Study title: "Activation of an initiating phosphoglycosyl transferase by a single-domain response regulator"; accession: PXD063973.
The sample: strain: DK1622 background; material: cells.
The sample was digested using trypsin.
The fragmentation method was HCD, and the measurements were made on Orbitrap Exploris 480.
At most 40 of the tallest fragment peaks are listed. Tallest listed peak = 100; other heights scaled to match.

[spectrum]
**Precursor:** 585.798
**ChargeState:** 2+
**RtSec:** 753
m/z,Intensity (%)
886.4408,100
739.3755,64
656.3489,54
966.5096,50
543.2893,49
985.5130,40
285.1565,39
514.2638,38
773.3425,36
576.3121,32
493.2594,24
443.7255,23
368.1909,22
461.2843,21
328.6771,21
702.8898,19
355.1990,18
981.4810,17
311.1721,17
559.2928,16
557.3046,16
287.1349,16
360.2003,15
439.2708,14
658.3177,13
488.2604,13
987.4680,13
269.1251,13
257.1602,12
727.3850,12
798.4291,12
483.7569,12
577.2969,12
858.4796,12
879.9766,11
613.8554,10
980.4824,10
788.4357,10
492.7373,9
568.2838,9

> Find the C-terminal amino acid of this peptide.
K, lysine.

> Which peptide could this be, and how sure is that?
GQVFYDASRK (near certain)

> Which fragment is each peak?
257.16 a3, 285.16 b3, 443.73 y7²⁺, 461.28 y4, 493.26 y8²⁺, 576.31 y5, 739.38 y6, 886.44 y7, 985.51 y8

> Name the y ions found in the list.
y4, y5, y6, y7 and y8.

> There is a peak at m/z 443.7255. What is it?
The ion at m/z 443.7255 is y7²⁺, corresponding to the last 7 residues (FYDASRK), charge 2+.